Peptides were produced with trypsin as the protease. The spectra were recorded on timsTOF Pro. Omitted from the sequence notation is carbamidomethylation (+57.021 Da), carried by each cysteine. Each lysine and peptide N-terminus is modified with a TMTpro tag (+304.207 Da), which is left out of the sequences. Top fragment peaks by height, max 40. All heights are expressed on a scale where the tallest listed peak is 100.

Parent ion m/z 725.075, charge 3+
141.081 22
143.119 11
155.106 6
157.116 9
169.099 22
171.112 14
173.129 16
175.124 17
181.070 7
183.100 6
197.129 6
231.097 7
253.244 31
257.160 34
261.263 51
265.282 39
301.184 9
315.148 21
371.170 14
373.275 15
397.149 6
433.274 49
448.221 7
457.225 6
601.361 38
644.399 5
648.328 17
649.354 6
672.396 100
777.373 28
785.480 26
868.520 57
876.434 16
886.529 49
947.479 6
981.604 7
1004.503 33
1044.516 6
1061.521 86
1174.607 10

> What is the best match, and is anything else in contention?
QPAAITLLGGAVESLSADR (prob. 99%)

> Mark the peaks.
b4+ 672.396, y11+ 1061.521, b6-H2O+ 868.520, b1+ 433.274, b6+ 886.529, b3+ 601.361, y10+ 1004.503, y7+ 777.373, b5+ 785.480, y6+ 648.328, y8+ 876.434, LG internal 171.112, LG-CO internal 143.119, y12+ 1174.607, y4+ 448.221, b7-H2O+ 981.604, y9+ 947.479, y11-NH3+ 1044.516

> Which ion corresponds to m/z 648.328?
mz=648.328; ion=y6+; description=the last 6 residues (SLSADR), charge 1+

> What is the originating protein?
ADP-ribosylation factor-binding protein GGA2 isoform X4 (LOC100754853, A0A8C2MHD1), residues 390 to 408; the same sequence is also encoded elsewhere (other genes: 1).

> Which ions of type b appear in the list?
b1, b3, b4, b5 and b6.